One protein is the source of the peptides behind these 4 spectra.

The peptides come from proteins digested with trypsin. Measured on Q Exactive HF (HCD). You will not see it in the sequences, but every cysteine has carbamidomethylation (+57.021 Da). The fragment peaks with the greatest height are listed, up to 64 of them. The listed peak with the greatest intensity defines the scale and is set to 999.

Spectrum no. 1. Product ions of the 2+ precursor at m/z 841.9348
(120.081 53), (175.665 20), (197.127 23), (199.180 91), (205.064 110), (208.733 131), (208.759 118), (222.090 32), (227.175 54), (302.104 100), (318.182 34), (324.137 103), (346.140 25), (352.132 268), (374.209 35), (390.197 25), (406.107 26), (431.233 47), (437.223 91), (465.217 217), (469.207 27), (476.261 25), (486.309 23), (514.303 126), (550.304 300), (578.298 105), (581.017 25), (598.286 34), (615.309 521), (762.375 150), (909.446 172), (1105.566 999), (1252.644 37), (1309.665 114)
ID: LLM[Oxidation]GFPVFFPQNEK 99%
Assignments:
(120.081 53) [immonium F], (175.665 20) [unassigned], (197.127 23) [internal PV], (199.180 91) [a2+], (205.064 110) [internal M[Oxidation]G], (208.733 131) [unassigned], (208.759 118) [unassigned], (222.090 32) [unassigned], (227.175 54) [b2+], (302.104 100) [unassigned], (318.182 34) [unassigned], (324.137 103) [unassigned], (346.140 25) [unassigned], (352.132 268) [internal M[Oxidation]GF], (374.209 35) [b3+], (390.197 25) [y3+], (406.107 26) [unassigned], (431.233 47) [b4+], (437.223 91) [unassigned], (465.217 217) [internal LM[Oxidation]GF], (469.207 27) [internal PQNE], (476.261 25) [unassigned], (486.309 23) [unassigned], (514.303 126) [b5-CH4SO+], (550.304 300) [a5+], (578.298 105) [b5+], (581.017 25) [unassigned], (598.286 34) [y5-NH3+], (615.309 521) [y5+], (762.375 150) [y6+], (909.446 172) [y7+], (1105.566 999) [y9+], (1252.644 37) [y10+], (1309.665 114) [y11+]

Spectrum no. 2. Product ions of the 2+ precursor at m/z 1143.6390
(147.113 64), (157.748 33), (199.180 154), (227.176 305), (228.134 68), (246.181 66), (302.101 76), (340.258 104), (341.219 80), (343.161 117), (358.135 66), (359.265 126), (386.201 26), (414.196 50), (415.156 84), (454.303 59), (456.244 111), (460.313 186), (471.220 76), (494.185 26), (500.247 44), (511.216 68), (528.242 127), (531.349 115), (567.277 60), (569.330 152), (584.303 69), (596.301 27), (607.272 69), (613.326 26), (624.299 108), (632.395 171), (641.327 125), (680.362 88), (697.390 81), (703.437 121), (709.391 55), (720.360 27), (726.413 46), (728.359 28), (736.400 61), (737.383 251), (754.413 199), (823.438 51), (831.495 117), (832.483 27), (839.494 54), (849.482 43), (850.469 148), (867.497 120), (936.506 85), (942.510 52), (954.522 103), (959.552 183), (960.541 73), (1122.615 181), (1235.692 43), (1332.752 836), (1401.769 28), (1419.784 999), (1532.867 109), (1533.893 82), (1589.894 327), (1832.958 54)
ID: ILLNDQGISPLYQQATATLVK 99%
Assignments:
(147.113 64) [y1+], (157.748 33) [unassigned], (199.180 154) [a2+], (227.176 305) [b2+], (228.134 68) [internal LN], (246.181 66) [y2+], (302.101 76) [unassigned], (340.258 104) [b3+], (341.219 80) [internal LLN], (343.161 117) [internal LND], (358.135 66) [internal NDQ], (359.265 126) [y3+], (386.201 26) [internal QGIS], (414.196 50) [internal DQGI], (415.156 84) [internal NDQG], (454.303 59) [b4+], (456.244 111) [internal LLND], (460.313 186) [y4+], (471.220 76) [internal LNDQ], (494.185 26) [unassigned], (500.247 44) [unassigned], (511.216 68) [unassigned], (528.242 127) [unassigned], (531.349 115) [y5+], (567.277 60) [unassigned], (569.330 152) [b5+], (584.303 69) [unassigned], (596.301 27) [unassigned], (607.272 69) [unassigned], (613.326 26) [unassigned], (624.299 108) [unassigned], (632.395 171) [y6+], (641.327 125) [unassigned], (680.362 88) [b6-NH3+], (697.390 81) [b6+], (703.437 121) [y7+], (709.391 55) [unassigned], (720.360 27) [unassigned], (726.413 46) [a7+], (728.359 28) [unassigned], (736.400 61) [b7-H2O+], (737.383 251) [b7-NH3+], (754.413 199) [b7+], (823.438 51) [unassigned], (831.495 117) [y8+], (832.483 27) [unassigned], (839.494 54) [a8+], (849.482 43) [b8-H2O+], (850.469 148) [b8-NH3+], (867.497 120) [b8+], (936.506 85) [b9-H2O+], (942.510 52) [unassigned], (954.522 103) [b9+], (959.552 183) [y9+], (960.541 73) [unassigned], (1122.615 181) [y10+], (1235.692 43) [y11+], (1332.752 836) [y12+], (1401.769 28) [y13-H2O+], (1419.784 999) [y13+], (1532.867 109) [y14+], (1533.893 82) [unassigned], (1589.894 327) [y15+], (1832.958 54) [y17+]

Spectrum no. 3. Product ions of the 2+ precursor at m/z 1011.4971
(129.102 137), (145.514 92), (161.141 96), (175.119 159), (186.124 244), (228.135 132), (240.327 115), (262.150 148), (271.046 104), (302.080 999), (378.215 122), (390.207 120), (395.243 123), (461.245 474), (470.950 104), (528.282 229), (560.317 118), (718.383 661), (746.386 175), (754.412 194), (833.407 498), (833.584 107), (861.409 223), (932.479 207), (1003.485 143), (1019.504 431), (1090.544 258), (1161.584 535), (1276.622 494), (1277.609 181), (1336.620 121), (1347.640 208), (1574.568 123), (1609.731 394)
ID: LNGKDFADAASVDSAVATNR 99%
Assignments:
(129.102 137) [unassigned], (145.514 92) [unassigned], (161.141 96) [unassigned], (175.119 159) [y1+], (186.124 244) [internal GK], (228.135 132) [b2+], (240.327 115) [unassigned], (262.150 148) [unassigned], (271.046 104) [unassigned], (302.080 999) [unassigned], (378.215 122) [unassigned], (390.207 120) [y3+], (395.243 123) [b4-H2O+], (461.245 474) [y4+], (470.950 104) [unassigned], (528.282 229) [b5+], (560.317 118) [y5+], (718.383 661) [y7+], (746.386 175) [b7+], (754.412 194) [unassigned], (833.407 498) [y8+], (833.584 107) [unassigned], (861.409 223) [b8+], (932.479 207) [y9+], (1003.485 143) [b10+], (1019.504 431) [y10+], (1090.544 258) [y11+], (1161.584 535) [y12+], (1276.622 494) [y13+], (1277.609 181) [unassigned], (1336.620 121) [unassigned], (1347.640 208) [y14+], (1574.568 123) [unassigned], (1609.731 394) [y16+]

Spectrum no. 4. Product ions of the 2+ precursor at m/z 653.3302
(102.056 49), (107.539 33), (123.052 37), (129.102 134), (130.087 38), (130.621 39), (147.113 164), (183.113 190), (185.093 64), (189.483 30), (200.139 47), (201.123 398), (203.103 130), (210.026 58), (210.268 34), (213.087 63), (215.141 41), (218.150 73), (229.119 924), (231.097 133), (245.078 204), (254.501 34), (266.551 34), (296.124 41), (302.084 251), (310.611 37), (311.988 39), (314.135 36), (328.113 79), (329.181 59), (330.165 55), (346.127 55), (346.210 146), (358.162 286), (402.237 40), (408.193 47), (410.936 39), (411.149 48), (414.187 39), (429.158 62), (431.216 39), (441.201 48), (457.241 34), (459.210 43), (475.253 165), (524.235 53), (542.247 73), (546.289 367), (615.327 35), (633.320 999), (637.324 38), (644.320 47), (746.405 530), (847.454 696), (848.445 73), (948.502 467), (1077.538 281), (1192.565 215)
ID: LDETTLSAEQAK 99%
Assignments:
(102.056 49) [immonium E], (107.539 33) [unassigned], (123.052 37) [unassigned], (129.102 134) [y1-H2O+], (130.087 38) [y1-NH3+], (130.621 39) [unassigned], (147.113 164) [y1+], (183.113 190) [unassigned], (185.093 64) [internal TT-H2O], (189.483 30) [unassigned], (200.139 47) [y2-H2O+], (201.123 398) [a2+], (203.103 130) [internal TT], (210.026 58) [unassigned], (210.268 34) [unassigned], (213.087 63) [internal ET-H2O], (215.141 41) [internal TL], (218.150 73) [y2+], (229.119 924) [b2+], (231.097 133) [internal ET], (245.078 204) [internal DE], (254.501 34) [unassigned], (266.551 34) [unassigned], (296.124 41) [unassigned], (302.084 251) [unassigned], (310.611 37) [unassigned], (311.988 39) [unassigned], (314.135 36) [unassigned], (328.113 79) [internal DET-H2O], (329.181 59) [y3-NH3+], (330.165 55) [a3+], (346.127 55) [internal DET], (346.210 146) [y3+], (358.162 286) [b3+], (402.237 40) [unassigned], (408.193 47) [unassigned], (410.936 39) [unassigned], (411.149 48) [unassigned], (414.187 39) [unassigned], (429.158 62) [unassigned], (431.216 39) [a4+], (441.201 48) [b4-H2O+], (457.241 34) [y4-H2O+], (459.210 43) [b4+], (475.253 165) [y4+], (524.235 53) [unassigned], (542.247 73) [b5-H2O+], (546.289 367) [y5+], (615.327 35) [unassigned], (633.320 999) [y6+], (637.324 38) [unassigned], (644.320 47) [precursor-H2O++], (746.405 530) [y7+], (847.454 696) [y8+], (848.445 73) [unassigned], (948.502 467) [y9+], (1077.538 281) [y10+], (1192.565 215) [y11+]

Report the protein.
Peptide ABC transporter substrate-binding protein (BSQ49_01060, A0A3S6QM83, Liquorilactobacillus hordei).

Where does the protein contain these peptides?
LLMGFPVFFPQNEK (177-190), LDETTLSAEQAK (263-274), LNGKDFADAASVDSAVATNR (343-362), ILLNDQGISPLYQQATATLVK (497-517).

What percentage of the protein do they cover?
Of 541 residues, they cover 67 (12%).